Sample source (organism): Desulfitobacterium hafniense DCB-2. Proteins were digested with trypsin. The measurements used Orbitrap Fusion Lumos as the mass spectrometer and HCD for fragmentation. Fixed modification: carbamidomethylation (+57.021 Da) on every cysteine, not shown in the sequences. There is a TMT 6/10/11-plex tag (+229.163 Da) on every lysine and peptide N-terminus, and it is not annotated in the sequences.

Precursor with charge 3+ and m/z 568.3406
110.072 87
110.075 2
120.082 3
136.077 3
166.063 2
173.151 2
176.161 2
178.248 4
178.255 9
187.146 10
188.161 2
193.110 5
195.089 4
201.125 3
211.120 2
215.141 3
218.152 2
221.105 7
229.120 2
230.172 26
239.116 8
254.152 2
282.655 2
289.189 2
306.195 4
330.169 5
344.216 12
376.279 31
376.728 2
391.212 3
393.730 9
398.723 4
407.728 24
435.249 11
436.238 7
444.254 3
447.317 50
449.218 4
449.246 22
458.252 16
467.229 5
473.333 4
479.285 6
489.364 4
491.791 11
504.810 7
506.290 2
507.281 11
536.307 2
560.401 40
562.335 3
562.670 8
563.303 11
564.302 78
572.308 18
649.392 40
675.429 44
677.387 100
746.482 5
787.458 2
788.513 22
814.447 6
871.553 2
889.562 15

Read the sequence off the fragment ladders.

Precursor: m/z 568.3406; charge: 3+; neutral mass: 1702.000 Da.

y ions read from the C-terminal end; the starting point is water plus a proton (19.018):
y1 376.279: +357.261 = K(+229.16)
y2 447.317: +71.038 = A
y3 560.401: +113.084 = L/I
y4 675.429: +115.028 = D
y5 788.513: +113.084 = L/I
y6 889.562: +101.049 = T
Taking the last y ion from MH+ leaves 813.45 = a stretch of undetermined residues

Series: b; read from: N-terminus; start: a proton (1.007):
b1 344.216: +343.209 = N with the terminal +229.16
b2 507.281: +163.065 = Y
b3 564.302: +57.021 = G
b4 677.387: +113.085 = L/I
b5 814.447: +137.060 = H

matched_peptide = NYGIHTLDIAK; calculated_mass = 1701.982 Da. These steps cannot tell L from I.

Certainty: very strong
Annotation: 376.279 = y1 | 447.317 = y2 | 560.401 = y3 | 675.429 = y4 | 788.513 = y5 | 889.562 = y6 | 344.216 = b1 | 507.281 = b2 | 564.302 = b3 | 677.387 = b4 | 814.447 = b5 | 407.728 = b5 2+ | 458.252 = b6 2+ | 572.308 = b8 2+ | 871.553 = y6-H2O | 504.810 = y7-H2O 2+ | 398.723 = b5-H2O 2+ | 449.246 = b6-H2O 2+ | 563.303 = b8-H2O 2+ | 479.285 = a2 | 536.307 = a3 | 649.392 = a4 | 562.335 = precursor-H2O 3+ | 187.146 = int(TL-CO) | 201.125 = int(LD-CO) | 211.120 = int(HT-CO) | 215.141 = int(TL) | 221.105 = int(HT-H2O) | 229.120 = int(LD) | 239.116 = int(HT) | 330.169 = int(TLD) | 467.229 = int(HTLD) | 110.072 = Imm-H | 136.077 = Imm-Y | 230.172 = tag ion